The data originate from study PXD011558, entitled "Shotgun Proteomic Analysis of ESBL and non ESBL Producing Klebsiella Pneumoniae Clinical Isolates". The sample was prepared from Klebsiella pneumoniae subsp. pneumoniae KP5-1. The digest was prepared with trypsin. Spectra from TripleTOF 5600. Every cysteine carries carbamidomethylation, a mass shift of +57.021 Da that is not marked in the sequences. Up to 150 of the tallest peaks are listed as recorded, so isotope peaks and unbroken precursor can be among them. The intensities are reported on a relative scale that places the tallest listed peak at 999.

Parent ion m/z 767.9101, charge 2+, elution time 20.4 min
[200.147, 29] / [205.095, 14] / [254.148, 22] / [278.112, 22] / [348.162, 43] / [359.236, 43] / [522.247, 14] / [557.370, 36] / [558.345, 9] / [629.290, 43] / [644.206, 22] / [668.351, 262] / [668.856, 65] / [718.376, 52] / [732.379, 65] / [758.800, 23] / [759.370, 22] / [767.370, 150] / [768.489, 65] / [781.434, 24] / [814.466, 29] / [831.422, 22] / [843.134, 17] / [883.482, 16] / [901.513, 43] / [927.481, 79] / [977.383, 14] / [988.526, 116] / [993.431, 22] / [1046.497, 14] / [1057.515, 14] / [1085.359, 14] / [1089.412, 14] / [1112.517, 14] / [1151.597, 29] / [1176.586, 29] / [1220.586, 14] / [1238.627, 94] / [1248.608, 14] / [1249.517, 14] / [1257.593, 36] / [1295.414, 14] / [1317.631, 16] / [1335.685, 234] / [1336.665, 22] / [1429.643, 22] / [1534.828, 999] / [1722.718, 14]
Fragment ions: 359.24 y3; 557.37 y5; 814.47 y7; 901.51 y8; 988.53 y9; 1151.60 y10; 1238.63 y11; 1335.69 y12; 668.35 y12 2+; 732.38 y13 2+; 1176.59 b11; 883.48 y8-H2O; 1220.59 y11-H2O; 1317.63 y12-H2O; 759.37 p-NH3 2+; 1534.83 p; 668.86 y12 2+ 13C
Best hit: AKPSYSSEQVVLAR (confidence 99%)
Chemical formula: C67H111N19O22
Precursor mass error: -6.2 ppm
Explained intensity: 70%
Bond coverage: 9 of 13
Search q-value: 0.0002
Order not fixed by the main ion series: E8-Q9, L12-R14